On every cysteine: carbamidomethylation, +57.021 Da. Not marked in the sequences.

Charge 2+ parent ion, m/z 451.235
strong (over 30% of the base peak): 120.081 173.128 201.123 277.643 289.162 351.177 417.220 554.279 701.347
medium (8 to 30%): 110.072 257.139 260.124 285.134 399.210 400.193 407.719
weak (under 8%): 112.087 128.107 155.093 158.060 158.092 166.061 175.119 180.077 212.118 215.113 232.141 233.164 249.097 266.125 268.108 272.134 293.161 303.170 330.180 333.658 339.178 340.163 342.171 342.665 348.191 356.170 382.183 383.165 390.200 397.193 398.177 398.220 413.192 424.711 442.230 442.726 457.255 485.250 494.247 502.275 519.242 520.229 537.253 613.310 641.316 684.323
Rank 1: SLFHQGGR (0.99)
Chemical formula: C39H60N14O11
Calculated monoisotopic mass: 900.4566 Da
Explained intensity: 92%
Protein: Nucleoporin Nup43 (NUP43, Q8NFH3)
Residues the ladder does not order: none
Peak labels:
m/z 110.072: immonium H
m/z 112.087: immonium R-NH3
m/z 120.081: immonium F
m/z 158.092: y1-NH3
m/z 173.128: a2
m/z 175.119: y1
m/z 201.123: b2
m/z 215.113: y2-NH3
m/z 232.141: y2
m/z 257.139: internal FH-CO
m/z 266.125: internal HQ
m/z 272.134: y3-NH3
m/z 277.643: y5++
m/z 285.134: internal FH
m/z 289.162: y3
m/z 330.180: b3-H2O
m/z 342.665: y6-NH3++
m/z 348.191: b3
m/z 351.177: y6++
m/z 398.220: internal LFH
m/z 399.210: y7-NH3++
m/z 400.193: y4-NH3
m/z 407.719: y7++
m/z 413.192: internal FHQ
m/z 417.220: y4
m/z 442.230: precursor-H2O++
m/z 442.726: precursor-NH3++
m/z 457.255: a4
m/z 485.250: b4
m/z 537.253: y5-NH3
m/z 554.279: y5
m/z 613.310: b5
m/z 684.323: y6-NH3
m/z 701.347: y6

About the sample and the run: Derived from Homo sapiens. Fragmented by HCD.